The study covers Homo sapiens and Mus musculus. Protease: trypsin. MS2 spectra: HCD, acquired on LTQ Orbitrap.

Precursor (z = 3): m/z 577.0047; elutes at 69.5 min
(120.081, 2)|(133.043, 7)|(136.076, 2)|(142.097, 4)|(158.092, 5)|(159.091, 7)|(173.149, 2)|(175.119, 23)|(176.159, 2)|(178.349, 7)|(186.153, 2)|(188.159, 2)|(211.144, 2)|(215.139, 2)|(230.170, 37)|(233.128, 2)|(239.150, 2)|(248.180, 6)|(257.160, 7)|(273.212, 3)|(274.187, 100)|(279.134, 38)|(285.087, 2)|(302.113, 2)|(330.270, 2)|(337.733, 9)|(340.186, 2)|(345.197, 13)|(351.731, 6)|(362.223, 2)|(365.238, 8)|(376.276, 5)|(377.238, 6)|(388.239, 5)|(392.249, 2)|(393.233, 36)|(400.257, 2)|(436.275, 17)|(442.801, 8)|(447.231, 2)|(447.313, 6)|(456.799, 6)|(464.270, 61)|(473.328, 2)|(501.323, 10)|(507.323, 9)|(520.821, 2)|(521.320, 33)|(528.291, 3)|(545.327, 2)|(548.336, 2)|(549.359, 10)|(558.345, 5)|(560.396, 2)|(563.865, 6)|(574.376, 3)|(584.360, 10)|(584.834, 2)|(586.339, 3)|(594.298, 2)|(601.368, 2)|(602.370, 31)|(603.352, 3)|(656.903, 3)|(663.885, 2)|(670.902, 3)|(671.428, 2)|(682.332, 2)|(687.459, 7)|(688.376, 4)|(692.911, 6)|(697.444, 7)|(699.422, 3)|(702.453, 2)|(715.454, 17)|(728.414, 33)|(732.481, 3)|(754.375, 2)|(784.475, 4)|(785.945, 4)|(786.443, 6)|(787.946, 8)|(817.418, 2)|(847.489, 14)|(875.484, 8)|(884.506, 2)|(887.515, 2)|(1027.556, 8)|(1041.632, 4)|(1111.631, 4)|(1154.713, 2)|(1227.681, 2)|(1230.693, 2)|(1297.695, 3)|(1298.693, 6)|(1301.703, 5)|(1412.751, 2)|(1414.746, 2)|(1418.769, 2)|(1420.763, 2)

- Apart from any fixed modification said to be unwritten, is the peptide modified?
  Yes, it has a TMT 6/10/11-plex tag on the N-terminus and a TMT 6/10/11-plex tag on K2.

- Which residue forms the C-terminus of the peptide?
  Arginine, i.e. R.

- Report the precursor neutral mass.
  Applying (m/z − 1.00728) × 3 yields 1727.992 Da.

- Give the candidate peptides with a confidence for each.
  {"(+229.16)-DK(+229.16)PLELWDVR": "99%"}

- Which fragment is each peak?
  158.09 y1-17; 159.09 imm(W); 175.12 y1; 230.17 intact tag; 257.16 y2-17; 274.19 y2; 340.19 int. PLE; 345.20 b1; 351.73 b2(2+); 400.26 b3(2+); 456.80 b4(2+); 521.32 b5(2+); 670.90 b7(2+); 688.38 y5; 692.91 y9(2+); 697.44 int. K(+229.16)PLE; 702.45 b2; 728.41 b8(2+); 754.38 int. PLELWD; 817.42 y6; 1027.56 y8; 1041.63 b5; 1154.71 b6